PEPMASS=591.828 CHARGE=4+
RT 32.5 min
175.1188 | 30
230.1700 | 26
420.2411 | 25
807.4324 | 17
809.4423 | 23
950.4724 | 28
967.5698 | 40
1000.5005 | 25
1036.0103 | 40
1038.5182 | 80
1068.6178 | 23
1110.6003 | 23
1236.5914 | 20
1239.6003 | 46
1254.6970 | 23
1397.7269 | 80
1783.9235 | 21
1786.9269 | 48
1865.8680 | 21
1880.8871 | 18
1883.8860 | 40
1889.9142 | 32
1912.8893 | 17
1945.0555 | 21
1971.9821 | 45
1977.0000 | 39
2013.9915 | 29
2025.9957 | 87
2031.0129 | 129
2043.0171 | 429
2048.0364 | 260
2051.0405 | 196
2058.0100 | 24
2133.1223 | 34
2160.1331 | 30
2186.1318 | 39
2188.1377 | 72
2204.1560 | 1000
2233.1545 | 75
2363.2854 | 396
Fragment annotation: y8 at 1397.7269; b3 at 967.5698; y1 at 175.1188; b1 at 420.2411; b5 at 1254.6970; b4 at 1068.6178; y6 at 1110.6003; y10 at 1945.0555
Proposed peptide: [TMTpro]-DK[TMTpro]DTWTQC[Carbamidomethyl]NK[TMTpro]R (90%)
Bond coverage: 5 of 10 | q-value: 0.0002 | Residues the ladder does not order: K2-D3, T6-K10

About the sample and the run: The origin of the sample is Rattus norvegicus. Conditions of this sample: material: hippocampus; time: aged (70 weeks old at start); tmt mix: ethanol gavage and water gavage rats; fraction: 10. The sample was digested using trypsin. Tandem mass spectra were obtained on Q Exactive HF.